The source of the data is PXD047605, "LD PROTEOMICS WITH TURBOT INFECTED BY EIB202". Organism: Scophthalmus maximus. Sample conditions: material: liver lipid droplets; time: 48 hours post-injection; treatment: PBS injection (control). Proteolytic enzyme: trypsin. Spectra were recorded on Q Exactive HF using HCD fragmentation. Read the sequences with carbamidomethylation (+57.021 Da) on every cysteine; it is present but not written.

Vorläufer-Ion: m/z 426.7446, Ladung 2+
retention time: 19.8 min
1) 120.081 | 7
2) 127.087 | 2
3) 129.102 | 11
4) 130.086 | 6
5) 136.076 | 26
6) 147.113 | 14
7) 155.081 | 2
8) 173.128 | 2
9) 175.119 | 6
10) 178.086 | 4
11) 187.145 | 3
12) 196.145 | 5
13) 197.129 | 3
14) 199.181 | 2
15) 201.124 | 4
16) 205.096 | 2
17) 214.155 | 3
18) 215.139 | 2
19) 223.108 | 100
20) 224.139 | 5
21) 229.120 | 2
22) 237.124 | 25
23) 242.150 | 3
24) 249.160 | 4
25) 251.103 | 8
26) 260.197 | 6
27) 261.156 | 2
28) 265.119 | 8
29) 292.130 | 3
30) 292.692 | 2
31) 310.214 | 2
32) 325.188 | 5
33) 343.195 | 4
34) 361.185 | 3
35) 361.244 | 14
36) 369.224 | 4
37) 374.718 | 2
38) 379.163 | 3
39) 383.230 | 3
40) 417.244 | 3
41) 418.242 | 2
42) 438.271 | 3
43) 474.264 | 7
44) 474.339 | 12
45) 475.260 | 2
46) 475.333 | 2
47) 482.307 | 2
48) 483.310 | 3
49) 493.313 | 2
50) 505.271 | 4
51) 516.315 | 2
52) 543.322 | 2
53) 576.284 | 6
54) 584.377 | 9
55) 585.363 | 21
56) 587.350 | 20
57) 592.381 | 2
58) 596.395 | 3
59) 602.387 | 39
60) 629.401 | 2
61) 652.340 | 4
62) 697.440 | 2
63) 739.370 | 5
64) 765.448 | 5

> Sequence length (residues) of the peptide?
Residue count: 7.

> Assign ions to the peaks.
* 147.113 = y1+ +K
* 260.197 = y2+ +I
* 361.244 = y3+ +T
* 602.387 = y5+ +QI
* 765.448 = y6+ +Y
* 383.230 = y6++
* 251.103 = b2+ +SY
* 379.163 = b3+ +Q
* 129.102 = y1-H2O+
* 130.086 = y1-NH3+
* 584.377 = y5-H2O+
* 585.363 = y5-NH3+
* 292.692 = y5-H2O++
* 374.718 = y6-NH3++
* 223.108 = a2+
* 187.145 = int. IT-CO
* 197.129 = int. IT-H2O
* 214.155 = int. QI-CO
* 215.139 = int. IT
* 242.150 = int. QI
* 292.130 = int. YQ
* 325.188 = int. QIT-H2O
* 343.195 = int. QIT
* 136.076 = imm. Y

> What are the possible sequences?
{"SYQITIK": "99%"}

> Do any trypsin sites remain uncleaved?
Zero.